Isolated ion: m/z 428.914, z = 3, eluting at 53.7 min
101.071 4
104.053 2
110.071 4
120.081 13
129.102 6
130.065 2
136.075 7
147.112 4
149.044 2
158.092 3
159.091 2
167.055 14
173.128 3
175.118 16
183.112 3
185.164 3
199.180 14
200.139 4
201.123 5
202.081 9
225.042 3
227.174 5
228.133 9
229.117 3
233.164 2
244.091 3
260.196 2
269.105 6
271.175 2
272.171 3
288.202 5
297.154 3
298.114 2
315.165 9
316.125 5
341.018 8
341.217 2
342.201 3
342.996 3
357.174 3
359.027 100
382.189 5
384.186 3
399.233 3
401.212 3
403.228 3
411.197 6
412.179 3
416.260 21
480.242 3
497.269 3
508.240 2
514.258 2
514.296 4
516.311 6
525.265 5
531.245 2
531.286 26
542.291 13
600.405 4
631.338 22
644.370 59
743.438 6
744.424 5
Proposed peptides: {"INSNLVLDQLR": 0.99}
Mods: none
Molecular formula: C55H97N17O18
Monoisotopic mass: 1283.7197 Da
Share of listed intensity explained: 42%
Cleavages seen: 8 of 10
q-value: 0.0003
Protein match: Myosin-10-like (LOC116307794, A0A6P8J216)
Location: 678-688
Precursor neutral mass: 1283.720 Da
Identified fragments: {"y5": 644.37, "y4": 531.29, "y3": 416.26, "y1": 175.12, "b5": 542.29, "b2": 228.13, "b3": 315.17, "y6": 743.44, "b4-H2O": 411.20, "int. NSN": 316.13, "b5-NH3": 525.27, "y2": 288.20, "a5": 514.30, "imm Q": 101.07, "a2": 200.14, "y3-NH3": 399.23, "int. LDQ": 357.17, "y1-NH3": 158.09, "b3-H2O": 297.15, "b4-NH3": 412.18, "int. NSN-H2O": 298.11, "y2-NH3": 271.18, "y4-NH3": 514.26}

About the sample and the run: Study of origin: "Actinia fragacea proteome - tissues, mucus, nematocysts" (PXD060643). The biological material was derived from Actinia fragacea. Recorded for this sample: material: nematocysts; extract: SDT buffer protein extract, trypsin digest. Protease used: trypsin. Acquired on Q Exactive HF.